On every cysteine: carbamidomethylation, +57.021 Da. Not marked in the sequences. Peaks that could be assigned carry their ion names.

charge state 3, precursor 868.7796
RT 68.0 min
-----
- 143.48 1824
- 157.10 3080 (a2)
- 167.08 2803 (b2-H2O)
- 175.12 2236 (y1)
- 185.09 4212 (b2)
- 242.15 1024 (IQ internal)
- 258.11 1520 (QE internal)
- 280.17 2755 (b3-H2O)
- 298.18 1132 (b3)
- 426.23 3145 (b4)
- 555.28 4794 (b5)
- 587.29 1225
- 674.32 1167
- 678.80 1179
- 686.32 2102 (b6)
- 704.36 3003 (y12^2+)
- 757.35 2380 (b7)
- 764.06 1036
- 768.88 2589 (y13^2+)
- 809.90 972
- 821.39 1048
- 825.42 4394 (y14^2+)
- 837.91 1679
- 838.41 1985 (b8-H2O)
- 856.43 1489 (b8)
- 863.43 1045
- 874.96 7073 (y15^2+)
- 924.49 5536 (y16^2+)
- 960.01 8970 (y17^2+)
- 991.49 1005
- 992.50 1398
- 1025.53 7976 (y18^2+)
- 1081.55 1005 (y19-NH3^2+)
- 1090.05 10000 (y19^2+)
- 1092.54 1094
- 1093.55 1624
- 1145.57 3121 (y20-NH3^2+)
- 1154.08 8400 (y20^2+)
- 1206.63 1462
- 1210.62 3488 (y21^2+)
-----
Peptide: (+26)-ASIQEMAVVLEGAQCIIGYRVDR [0.90]
Mods: an acetaldehyde adduct on the N-terminus; Precursor mass error: -1.2 ppm; Explained intensity: 85%; Cleavages seen: 11 of 22; Protein's organism: Caenorhabditis elegans; Neutral mass: 2603.317 Da; Order not shown by the fragments: A1-S2, G12-D22

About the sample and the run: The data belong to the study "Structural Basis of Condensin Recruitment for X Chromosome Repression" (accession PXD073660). The sample material stems from Caenorhabditis elegans. Sample conditions: treatment: BS3 cross-linking; dose: 0.5 mM BS3; extract: in-gel trypsin digest of cross-linked bands. The protease here was trypsin. Data acquired on Orbitrap Ascend.